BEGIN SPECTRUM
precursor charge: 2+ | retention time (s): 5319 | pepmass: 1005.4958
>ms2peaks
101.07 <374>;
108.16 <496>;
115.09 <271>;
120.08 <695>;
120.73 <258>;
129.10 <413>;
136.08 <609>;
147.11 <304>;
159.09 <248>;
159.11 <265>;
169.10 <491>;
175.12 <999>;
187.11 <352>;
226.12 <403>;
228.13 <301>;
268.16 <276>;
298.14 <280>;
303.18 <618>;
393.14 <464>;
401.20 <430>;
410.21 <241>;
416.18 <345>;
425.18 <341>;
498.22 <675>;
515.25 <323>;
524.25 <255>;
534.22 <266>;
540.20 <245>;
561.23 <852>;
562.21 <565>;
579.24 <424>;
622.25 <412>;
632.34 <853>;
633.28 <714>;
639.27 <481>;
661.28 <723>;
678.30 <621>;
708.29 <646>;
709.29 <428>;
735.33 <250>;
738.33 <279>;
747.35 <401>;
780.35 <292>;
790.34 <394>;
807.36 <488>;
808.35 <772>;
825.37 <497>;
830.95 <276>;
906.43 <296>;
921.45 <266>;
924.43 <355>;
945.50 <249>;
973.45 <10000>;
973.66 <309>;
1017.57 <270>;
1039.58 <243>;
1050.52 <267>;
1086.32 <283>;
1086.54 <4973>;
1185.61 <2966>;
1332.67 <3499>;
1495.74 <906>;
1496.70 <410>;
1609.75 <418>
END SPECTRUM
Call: VSVDNYFVLPEDLSEQR - 0.99
Modifications: none
Elemental formula: C89H136N22O31
Precursor error: +1.4 ppm
Share of listed intensity explained: 76%
Precursor neutral mass: 2008.977 Da
Order not shown by the fragments: V1-S2, V3-D4, P10-E11, L13-E15
Fragment annotation: 101.07 is imm. Q | 120.08 is imm. F | 136.08 is imm. Y | 159.11 is a2 | 169.10 is b2-H2O | 175.12 is y1 | 187.11 is b2 | 268.16 is b3-H2O | 303.18 is y2 | 393.14 is int. DNY | 401.20 is b4 | 410.21 is int. YFV | 416.18 is int. SVDN | 425.18 is int. NYF | 498.22 is b5-NH3 | 515.25 is b5 | 524.25 is int. NYFV | 540.20 is int. DNYF | 632.34 is y5 | 661.28 is b6-NH3 | 678.30 is b6 | 747.35 is y6 | 807.36 is b7-H2O | 808.35 is b7-NH3 | 825.37 is b7 | 906.43 is b8-H2O | 924.43 is b8 | 973.45 is y8 | 1086.54 is y9 | 1185.61 is y10 | 1332.67 is y11 | 1495.74 is y12 | 1609.75 is y13

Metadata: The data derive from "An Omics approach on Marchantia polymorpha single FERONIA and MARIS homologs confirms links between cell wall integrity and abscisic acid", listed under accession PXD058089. Source species: Marchantia polymorpha. Sample conditions: run type: fraction series; material: thallus with rhizoids; pooled conditions: Tak-1, Tak-2, Mpfer-1, Mpmri-1; extract: strong cation exchange fractionation; fraction: SCX fraction 5. The proteins had been digested by trypsin. Instrument used: Q Exactive Plus. Fragmentation used: HCD.